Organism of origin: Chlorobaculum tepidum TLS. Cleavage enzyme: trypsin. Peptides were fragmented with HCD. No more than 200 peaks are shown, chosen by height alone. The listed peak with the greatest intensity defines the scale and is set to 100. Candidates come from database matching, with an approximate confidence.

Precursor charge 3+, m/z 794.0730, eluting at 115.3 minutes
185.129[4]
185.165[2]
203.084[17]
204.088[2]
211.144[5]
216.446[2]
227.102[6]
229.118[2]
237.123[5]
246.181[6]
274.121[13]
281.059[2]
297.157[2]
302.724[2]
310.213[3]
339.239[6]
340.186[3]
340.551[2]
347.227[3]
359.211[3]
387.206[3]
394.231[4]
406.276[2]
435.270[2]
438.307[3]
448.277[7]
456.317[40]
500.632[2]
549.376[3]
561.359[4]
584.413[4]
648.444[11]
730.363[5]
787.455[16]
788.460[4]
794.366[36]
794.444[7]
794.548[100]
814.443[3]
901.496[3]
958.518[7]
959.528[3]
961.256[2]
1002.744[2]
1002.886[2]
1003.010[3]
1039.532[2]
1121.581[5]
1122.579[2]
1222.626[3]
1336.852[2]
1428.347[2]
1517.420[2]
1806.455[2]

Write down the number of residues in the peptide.
22 residues.

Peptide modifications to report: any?
No.

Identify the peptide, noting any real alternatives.
#1 AMALLDKANTETYGNPEITTVK - near certain

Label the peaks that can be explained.
b2 at 203.084 | b2 M+1 at 204.088 | y2 at 246.181 | b3 at 274.121 | int. PEI at 340.186 | y3 at 347.227 | a4 at 359.211 | b4 at 387.206 | y7^2 at 394.231 | y4 at 448.277 | y5 at 561.359 | y7 at 787.455 | y7 M+1 at 788.460 | b8 at 814.443 | y8 at 901.496 | y9 at 958.518 | y9 M+1 at 959.528 | y10 at 1121.581 | y10 M+1 at 1122.579 | y11 at 1222.626